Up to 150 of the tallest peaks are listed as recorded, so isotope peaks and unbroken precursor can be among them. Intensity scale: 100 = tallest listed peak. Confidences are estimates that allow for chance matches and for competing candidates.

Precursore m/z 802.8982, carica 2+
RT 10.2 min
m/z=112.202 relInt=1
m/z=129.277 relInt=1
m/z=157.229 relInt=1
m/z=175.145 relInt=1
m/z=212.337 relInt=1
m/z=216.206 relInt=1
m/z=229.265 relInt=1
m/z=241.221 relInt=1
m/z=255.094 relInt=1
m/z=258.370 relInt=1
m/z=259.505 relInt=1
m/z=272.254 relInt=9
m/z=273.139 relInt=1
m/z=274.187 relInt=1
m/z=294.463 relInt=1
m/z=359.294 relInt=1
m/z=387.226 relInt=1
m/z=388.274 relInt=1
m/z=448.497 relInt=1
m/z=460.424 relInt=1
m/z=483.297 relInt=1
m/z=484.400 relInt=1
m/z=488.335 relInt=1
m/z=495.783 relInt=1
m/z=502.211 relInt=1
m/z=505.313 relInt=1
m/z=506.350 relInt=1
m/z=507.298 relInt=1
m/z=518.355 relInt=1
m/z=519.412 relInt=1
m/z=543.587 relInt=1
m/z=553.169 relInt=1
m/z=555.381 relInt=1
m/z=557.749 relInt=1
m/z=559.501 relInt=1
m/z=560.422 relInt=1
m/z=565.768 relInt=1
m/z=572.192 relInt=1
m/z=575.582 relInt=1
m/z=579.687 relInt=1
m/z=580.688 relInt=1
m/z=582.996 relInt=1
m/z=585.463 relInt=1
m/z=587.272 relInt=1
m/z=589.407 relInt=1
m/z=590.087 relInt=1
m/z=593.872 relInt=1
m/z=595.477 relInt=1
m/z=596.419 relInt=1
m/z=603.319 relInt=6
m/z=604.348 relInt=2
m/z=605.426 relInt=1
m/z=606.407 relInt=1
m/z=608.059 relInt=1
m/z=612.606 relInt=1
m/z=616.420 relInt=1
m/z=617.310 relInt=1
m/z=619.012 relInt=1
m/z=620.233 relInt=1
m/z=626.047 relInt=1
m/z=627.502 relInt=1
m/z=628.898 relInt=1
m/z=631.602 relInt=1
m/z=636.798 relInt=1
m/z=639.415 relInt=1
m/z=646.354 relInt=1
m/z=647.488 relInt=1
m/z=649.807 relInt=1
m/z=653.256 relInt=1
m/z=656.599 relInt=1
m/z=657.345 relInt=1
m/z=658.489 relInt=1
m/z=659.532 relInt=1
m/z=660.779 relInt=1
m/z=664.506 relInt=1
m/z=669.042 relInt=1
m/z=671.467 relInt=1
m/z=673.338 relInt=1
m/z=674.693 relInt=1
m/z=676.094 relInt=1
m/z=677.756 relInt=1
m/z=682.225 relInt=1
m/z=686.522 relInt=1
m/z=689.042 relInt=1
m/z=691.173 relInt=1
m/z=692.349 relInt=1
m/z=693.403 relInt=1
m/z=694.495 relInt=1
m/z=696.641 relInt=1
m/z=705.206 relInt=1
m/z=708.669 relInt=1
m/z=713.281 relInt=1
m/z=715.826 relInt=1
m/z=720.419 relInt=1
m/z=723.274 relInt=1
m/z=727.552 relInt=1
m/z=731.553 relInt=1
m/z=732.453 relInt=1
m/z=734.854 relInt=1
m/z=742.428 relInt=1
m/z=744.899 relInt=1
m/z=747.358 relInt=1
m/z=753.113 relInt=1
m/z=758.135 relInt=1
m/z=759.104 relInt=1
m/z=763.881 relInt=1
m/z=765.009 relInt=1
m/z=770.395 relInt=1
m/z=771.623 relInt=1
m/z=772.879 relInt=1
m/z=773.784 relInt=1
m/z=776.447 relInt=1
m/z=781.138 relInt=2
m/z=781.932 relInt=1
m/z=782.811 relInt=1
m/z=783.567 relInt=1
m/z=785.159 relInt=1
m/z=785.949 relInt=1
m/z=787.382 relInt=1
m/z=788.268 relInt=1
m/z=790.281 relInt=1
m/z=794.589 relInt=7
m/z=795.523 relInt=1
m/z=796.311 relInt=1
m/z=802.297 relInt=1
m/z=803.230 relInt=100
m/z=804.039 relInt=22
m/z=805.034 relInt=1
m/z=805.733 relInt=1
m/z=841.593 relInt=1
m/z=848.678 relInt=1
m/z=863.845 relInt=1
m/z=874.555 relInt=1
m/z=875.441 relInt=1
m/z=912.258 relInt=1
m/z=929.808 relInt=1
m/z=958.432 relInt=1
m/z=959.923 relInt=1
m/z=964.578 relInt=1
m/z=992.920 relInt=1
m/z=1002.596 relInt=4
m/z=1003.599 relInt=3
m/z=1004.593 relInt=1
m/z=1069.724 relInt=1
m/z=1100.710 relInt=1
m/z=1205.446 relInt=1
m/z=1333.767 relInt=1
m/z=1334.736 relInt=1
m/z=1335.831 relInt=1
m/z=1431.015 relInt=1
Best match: TRETDKSPTSTEPR (0.60)
Fragment assignments: 787.382 is y7

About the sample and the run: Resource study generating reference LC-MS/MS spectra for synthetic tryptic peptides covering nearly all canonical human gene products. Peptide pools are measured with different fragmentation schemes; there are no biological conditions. Conditions of this sample: run type: standard. Fragment ions were generated by HCD. The sample consists of synthetic peptides.